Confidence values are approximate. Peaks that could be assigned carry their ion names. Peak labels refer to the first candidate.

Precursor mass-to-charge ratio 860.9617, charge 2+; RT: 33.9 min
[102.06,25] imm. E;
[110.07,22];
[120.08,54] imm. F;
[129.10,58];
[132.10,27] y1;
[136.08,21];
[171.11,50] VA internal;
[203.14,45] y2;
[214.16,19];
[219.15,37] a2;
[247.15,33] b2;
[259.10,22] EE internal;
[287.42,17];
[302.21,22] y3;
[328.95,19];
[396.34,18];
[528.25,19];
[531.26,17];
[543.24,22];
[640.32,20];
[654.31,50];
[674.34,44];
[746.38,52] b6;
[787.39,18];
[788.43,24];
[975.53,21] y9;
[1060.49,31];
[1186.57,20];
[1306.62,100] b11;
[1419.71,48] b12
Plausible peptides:
#1 FVEEQLKTDSEIVAL	0.90
Mods: none
Calculated mass: 1719.8931 Da
Precursor error: +9.2 ppm
Intensity explained: 55%
Bond coverage: 6 of 14
Protein: Cobalamin-binding protein (GFC01_15175, A0A6N7IU40)
Residues: 139-153
Observed mass: 1719.909 Da

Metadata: Source organism: Desulfofundulus sp. TPOSR. Protease for the digest: trypsin. Mass spectrometer: Orbitrap Exploris 480. Fragmentation method: HCD.